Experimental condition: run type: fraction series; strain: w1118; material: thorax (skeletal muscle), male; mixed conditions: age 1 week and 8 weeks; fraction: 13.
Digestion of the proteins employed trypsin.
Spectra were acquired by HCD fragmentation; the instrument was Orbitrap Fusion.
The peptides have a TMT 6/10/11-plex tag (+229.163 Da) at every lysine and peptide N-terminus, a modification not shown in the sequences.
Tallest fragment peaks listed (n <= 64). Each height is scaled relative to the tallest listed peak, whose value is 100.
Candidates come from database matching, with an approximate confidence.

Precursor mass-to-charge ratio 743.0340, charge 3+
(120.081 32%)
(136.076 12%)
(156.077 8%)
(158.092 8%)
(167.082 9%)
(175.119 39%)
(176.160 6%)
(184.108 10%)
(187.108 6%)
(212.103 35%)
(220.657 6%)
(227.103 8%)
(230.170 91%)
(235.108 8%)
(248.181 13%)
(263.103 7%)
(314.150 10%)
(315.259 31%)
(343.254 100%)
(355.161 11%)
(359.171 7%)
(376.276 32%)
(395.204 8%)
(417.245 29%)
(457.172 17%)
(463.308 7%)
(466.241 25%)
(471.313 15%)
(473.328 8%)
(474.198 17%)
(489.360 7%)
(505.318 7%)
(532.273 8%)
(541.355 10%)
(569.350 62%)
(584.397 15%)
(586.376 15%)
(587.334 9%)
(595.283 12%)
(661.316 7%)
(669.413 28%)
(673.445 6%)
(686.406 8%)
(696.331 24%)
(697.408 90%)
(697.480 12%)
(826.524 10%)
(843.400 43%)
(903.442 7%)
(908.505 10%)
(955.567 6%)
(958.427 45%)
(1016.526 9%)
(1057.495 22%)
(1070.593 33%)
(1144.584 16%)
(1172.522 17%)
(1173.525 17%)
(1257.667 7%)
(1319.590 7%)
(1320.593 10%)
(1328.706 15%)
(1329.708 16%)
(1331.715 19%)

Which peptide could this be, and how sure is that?
LPEQPNFDVDFTEAGYR, probability 99%

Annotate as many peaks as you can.
- y1, 175.119
- y3, 395.204
- y4, 466.241
- y5, 595.283
- y6, 696.331
- y7, 843.400
- y8, 958.427
- y9, 1057.495
- y10, 1172.522
- y11, 1319.590
- b1, 343.254
- b3, 569.350
- b4, 697.408
- b6, 908.505
- y1-NH3, 158.092
- a1, 315.259
- a3, 541.355
- a4, 669.413
- internal PN-CO, 184.108
- internal PN, 212.103
- internal PE, 227.103
- internal FD-CO, 235.108
- internal FD, 263.103
- internal PEQ, 355.161
- internal PNF, 359.171
- internal PNFD, 474.198
- F immonium, 120.081
- Y immonium, 136.076
- cleaved tag, 230.170
- y10 13C, 1173.525
- y11 13C, 1320.593
Likely also present: IQLLEEDLER, charge 2, m/z 743.92; its peaks: y3 417.245, b2 471.313, y4 532.273, b3 584.397, y5 661.316, b4 697.480, b5 826.524, y7 903.442, b6 955.567, y8 1016.526, b7 1070.593, y9 1144.584